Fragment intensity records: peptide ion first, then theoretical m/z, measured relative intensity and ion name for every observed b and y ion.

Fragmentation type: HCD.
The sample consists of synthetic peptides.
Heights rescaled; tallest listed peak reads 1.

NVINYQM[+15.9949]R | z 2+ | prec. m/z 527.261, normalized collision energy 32
175.12, 0.067 y_1; 214.12, 0.854 b_2; 322.15, 0.053 y_2; 327.20, 0.160 b_3; 420.71, 0.027 y_6^2; 450.21, 0.120 y_3; 613.28, 0.267 y_4; 727.32, 0.773 y_5
840.40, 1.000 y_6

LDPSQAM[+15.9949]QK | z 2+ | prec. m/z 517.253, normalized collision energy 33
147.11, 0.080 y_1; 229.12, 0.150 b_2; 275.17, 0.030 y_2; 403.20, 1.000 y_7^2; 422.21, 0.070 y_3; 460.71, 0.020 y_8^2; 493.24, 0.130 y_4; 621.30, 0.160 y_5
708.33, 0.410 y_6; 805.39, 0.350 y_7; 920.41, 0.040 y_8

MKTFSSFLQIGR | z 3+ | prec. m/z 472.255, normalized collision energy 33
175.12, 0.120 y_1; 232.14, 0.280 y_2; 237.15, 0.010 y_4^2; 260.14, 0.050 b_2; 293.69, 0.030 y_5^2; 345.22, 0.600 y_3; 361.19, 0.020 b_3; 473.28, 1.000 y_4
508.26, 0.020 b_4; 586.37, 0.470 y_5; 595.29, 0.030 b_5; 682.32, 0.090 b_6; 733.44, 0.070 y_6; 820.47, 0.030 y_7; 829.39, 0.160 b_7; 907.50, 0.040 y_8
942.48, 0.030 b_8

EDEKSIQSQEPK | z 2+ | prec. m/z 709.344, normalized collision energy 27
147.11, 0.040 y_1; 244.17, 1.000 y_2; 245.08, 0.100 b_2; 373.21, 0.050 y_3; 374.12, 0.120 b_3; 501.27, 0.050 y_4; 502.21, 0.090 b_4; 522.79, 0.300 y_9^2
587.31, 0.960 y_10^2; 588.30, 0.360 y_5; 589.25, 0.090 b_5; 636.29, 0.020 b_11^2; 644.82, 0.160 y_11^2; 702.33, 0.110 b_6; 716.36, 0.380 y_6; 829.44, 0.280 y_7
916.47, 0.860 y_8; 1044.57, 0.100 y_9; 1173.61, 0.030 y_10; 1174.52, 0.310 b_10

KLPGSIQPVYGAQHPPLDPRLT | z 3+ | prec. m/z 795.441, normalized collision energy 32
242.19, 0.040 b_2; 339.24, 0.010 b_3; 389.25, 0.010 y_3; 406.24, 0.010 y_7^2; 454.76, 0.100 y_8^2; 486.30, 1.000 y_4; 523.29, 0.010 y_9^2; 724.44, 0.010 b_7
811.47, 0.030 y_7; 830.94, 0.050 y_15^2; 908.52, 0.110 y_8; 950.01, 0.020 b_18^2; 951.52, 0.010 y_17^2

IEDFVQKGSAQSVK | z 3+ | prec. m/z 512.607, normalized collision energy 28
147.11, 0.070 y_1; 243.13, 0.250 b_2; 246.18, 0.020 y_2; 333.21, 0.030 y_3; 358.16, 0.050 b_3; 402.73, 0.040 y_8^2; 461.27, 0.020 y_4; 466.76, 0.050 y_9^2
505.23, 0.020 b_4; 516.30, 0.110 y_10^2; 532.31, 0.020 y_5; 589.83, 0.180 y_11^2; 619.34, 0.020 y_6; 647.34, 0.970 y_12^2; 676.36, 0.190 y_7; 711.86, 1.000 y_13^2
804.46, 0.080 y_8; 932.52, 0.050 y_9; 1031.58, 0.010 y_10

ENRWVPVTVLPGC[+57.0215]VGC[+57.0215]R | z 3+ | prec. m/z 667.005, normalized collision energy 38
175.12, 0.120 y_1; 343.17, 0.020 b_5^2; 391.70, 0.050 b_6^2; 392.17, 0.070 y_3; 400.19, 0.060 b_3; 403.18, 0.120 y_7^2; 491.24, 0.060 y_4; 491.76, 0.020 b_8^2
586.27, 0.070 b_4; 651.27, 0.100 y_5; 685.34, 0.300 b_5; 708.29, 0.240 y_6; 805.34, 1.000 y_7; 881.46, 0.070 b_7; 918.43, 0.090 y_8; 982.51, 0.190 b_8
1017.50, 0.020 y_9; 1081.58, 0.110 b_9; 1118.54, 0.020 y_10; 1194.66, 0.020 b_10

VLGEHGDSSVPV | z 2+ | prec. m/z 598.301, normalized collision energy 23
215.14, 1.000 y_2; 539.76, 0.020 b_11^2; 882.40, 0.040 b_9; 981.46, 0.700 b_10